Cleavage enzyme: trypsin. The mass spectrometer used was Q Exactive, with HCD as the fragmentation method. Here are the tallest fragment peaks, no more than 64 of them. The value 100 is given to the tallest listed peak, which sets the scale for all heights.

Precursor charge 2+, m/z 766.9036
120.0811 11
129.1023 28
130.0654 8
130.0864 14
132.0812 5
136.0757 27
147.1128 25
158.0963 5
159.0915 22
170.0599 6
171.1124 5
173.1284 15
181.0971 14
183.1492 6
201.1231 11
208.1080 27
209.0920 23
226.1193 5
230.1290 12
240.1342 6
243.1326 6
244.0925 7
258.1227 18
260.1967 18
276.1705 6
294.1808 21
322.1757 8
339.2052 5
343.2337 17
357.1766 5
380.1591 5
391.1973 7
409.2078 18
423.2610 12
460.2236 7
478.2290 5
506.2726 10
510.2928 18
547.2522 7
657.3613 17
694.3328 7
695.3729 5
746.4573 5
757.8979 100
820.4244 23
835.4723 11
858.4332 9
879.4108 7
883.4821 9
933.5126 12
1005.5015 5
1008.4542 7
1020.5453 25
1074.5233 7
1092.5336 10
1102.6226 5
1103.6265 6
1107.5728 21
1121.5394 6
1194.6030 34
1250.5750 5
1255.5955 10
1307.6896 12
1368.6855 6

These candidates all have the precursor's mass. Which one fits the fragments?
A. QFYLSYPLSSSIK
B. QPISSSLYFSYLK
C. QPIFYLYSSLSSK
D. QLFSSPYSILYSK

Answer: B (QPISSSLYFSYLK). Series b and y, matched ions: 2 for A, 13 for B, 5 for C and 2 for D.

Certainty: confident
Fragment matches:
120.08	imm F
129.10	y1-H2O
130.09	y1-NH3
136.08	imm Y
147.11	y1
173.13	internal-IS-CO
201.12	internal-IS
208.11	b2-H2O
209.09	b2-NH3
226.12	b2
260.20	y2
322.18	b3-NH3
339.21	b3
409.21	b4-NH3
423.26	y3
510.29	y4
657.36	y5
695.37	b7-H2O
757.90	parent-H2O++
820.42	y6
858.43	b8-H2O
933.51	y7
1005.50	b9-H2O
1020.55	y8
1092.53	b10-H2O
1107.57	y9
1194.60	y10
1255.60	b11-H2O
1307.69	y11
1368.69	b12-H2O
Further peaks fit a co-eluting peptide: AVIELENAGMPFSR (2+), giving b2 171.11, y4 506.27, y6 694.33, y8 879.41, y9 1008.45, y10 1121.54